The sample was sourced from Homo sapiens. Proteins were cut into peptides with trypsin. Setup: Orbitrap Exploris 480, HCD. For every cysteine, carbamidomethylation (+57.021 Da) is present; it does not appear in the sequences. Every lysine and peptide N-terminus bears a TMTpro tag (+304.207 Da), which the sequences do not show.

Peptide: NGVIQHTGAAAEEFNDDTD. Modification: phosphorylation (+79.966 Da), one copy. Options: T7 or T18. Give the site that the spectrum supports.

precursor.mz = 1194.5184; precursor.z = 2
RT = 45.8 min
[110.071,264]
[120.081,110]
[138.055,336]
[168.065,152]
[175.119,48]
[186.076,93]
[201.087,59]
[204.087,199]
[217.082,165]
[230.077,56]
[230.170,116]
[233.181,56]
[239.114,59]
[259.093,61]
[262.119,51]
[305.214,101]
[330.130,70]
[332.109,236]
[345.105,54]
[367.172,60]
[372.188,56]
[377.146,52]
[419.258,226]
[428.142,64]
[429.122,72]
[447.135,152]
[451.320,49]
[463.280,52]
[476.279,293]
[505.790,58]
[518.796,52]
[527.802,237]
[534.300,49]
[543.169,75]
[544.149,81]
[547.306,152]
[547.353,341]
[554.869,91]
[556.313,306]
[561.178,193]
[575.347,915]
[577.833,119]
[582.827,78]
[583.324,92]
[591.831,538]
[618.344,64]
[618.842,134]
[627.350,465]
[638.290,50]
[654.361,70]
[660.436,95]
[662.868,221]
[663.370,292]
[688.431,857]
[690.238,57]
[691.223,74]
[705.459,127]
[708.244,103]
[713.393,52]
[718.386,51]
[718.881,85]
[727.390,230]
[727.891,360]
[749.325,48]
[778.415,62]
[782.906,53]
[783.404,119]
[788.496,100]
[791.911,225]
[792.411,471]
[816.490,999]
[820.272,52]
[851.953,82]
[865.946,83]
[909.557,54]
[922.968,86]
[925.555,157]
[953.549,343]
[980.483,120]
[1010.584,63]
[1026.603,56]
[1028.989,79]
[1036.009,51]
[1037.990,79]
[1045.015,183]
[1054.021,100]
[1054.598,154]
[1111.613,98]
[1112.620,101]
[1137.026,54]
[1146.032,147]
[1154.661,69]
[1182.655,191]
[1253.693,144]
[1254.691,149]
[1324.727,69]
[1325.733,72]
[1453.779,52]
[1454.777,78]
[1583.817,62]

Agreement with b9 2+ at 591.831, b10 2+ at 627.350 and b12 2+ at 727.390 is found for T18 but not for T7. T18 bears the modification, and the peptide is NGVIQHTGAAAEEFNDDT[Phospho]D.

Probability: 0.99
Fragment assignments:
  419.258 b1
  476.279 b2
  575.347 b3
  688.431 b4
  816.490 b5
  953.549 b6
  1054.598 b7
  1111.613 b8
  1182.655 b9
  591.831 b9 2+
  1253.693 b10
  627.350 b10 2+
  1324.727 b11
  662.868 b11 2+
  1453.779 b12
  727.390 b12 2+
  791.911 b13 2+
  217.082 y2-H3PO4
  332.109 y3-H3PO4
  447.135 y4-H3PO4
  561.178 y5-H3PO4
  708.244 y6-H3PO4
  582.827 b9-H2O 2+
  618.344 b10-H2O 2+
  618.842 b10-NH3 2+
  654.361 b11-NH3 2+
  718.386 b12-H2O 2+
  718.881 b12-NH3 2+
  782.906 b13-H2O 2+
  783.404 b13-NH3 2+
  1028.989 b17-NH3 2+
  547.353 a3
  660.436 a4
  788.496 a5
  925.555 a6
  1026.603 a7
  1154.661 a9
  201.087 int(AE)
  230.077 int(ND)
  239.114 int(HT)
  259.093 int(EE)
  262.119 int(FN)
  330.130 int(AEE)
  345.105 int(NDD)
  367.172 int(QHT)
  377.146 int(FND)
  110.071 immonium H
  120.081 immonium F
  305.214 intact tag
  583.324 b9-H2O 2+ M+1
  663.370 b11 2+ M+1
  727.891 b12 2+ M+1
  1112.620 b8 M+1
  1254.691 b10 M+1
  1325.733 b11 M+1
  1454.777 b12 M+1